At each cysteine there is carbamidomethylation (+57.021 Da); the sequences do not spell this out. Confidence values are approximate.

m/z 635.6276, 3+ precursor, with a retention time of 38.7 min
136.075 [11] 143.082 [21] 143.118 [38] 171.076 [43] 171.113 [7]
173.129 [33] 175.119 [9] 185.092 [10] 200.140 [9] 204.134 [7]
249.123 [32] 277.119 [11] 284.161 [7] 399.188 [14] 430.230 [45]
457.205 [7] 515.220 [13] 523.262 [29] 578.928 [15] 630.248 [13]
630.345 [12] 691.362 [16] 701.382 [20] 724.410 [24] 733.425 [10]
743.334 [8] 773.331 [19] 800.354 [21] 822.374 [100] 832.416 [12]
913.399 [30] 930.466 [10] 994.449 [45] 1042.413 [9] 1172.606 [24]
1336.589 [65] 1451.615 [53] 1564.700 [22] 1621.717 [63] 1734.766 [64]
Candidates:
- GLP[Oxidation]GIDGERGDP[Oxidation]GESGFGR (confidence 40%)
- other (confidence 60%)
Precursor neutral mass: 1903.861 Da
What each peak is:
136.075 [11](unknown) 143.082 [21](int(P[Oxidation]G-CO)) 143.118 [38](a2) 171.076 [43](int(P[Oxidation]G)) 171.113 [7](b2)
173.129 [33](unknown) 175.119 [9](y1) 185.092 [10](unknown) 200.140 [9](unknown) 204.134 [7](unknown)
249.123 [32](unknown) 277.119 [11](unknown) 284.161 [7](b3) 399.188 [14](int(P[Oxidation]GID)) 430.230 [45](unknown)
457.205 [7](unknown) 515.220 [13](unknown) 523.262 [29](y5) 578.928 [15](y17^3+) 630.248 [13](unknown)
630.345 [12](unknown) 691.362 [16](unknown) 701.382 [20](unknown) 724.410 [24](unknown) 733.425 [10](unknown)
743.334 [8](unknown) 773.331 [19](unknown) 800.354 [21](unknown) 822.374 [100](y8) 832.416 [12](unknown)
913.399 [30](unknown) 930.466 [10](unknown) 994.449 [45](unknown) 1042.413 [9](unknown) 1172.606 [24](unknown)
1336.589 [65](y13) 1451.615 [53](y14) 1564.700 [22](y15) 1621.717 [63](y16) 1734.766 [64](y17)

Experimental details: Origin (species): Schistosoma mansoni. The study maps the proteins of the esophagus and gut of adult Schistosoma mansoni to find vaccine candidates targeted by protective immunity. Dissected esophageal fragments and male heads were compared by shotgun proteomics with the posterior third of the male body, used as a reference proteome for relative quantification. Sample conditions: material: esophageal fragment; time: adult, 45 days after mouse infection. The digest was prepared with trypsin.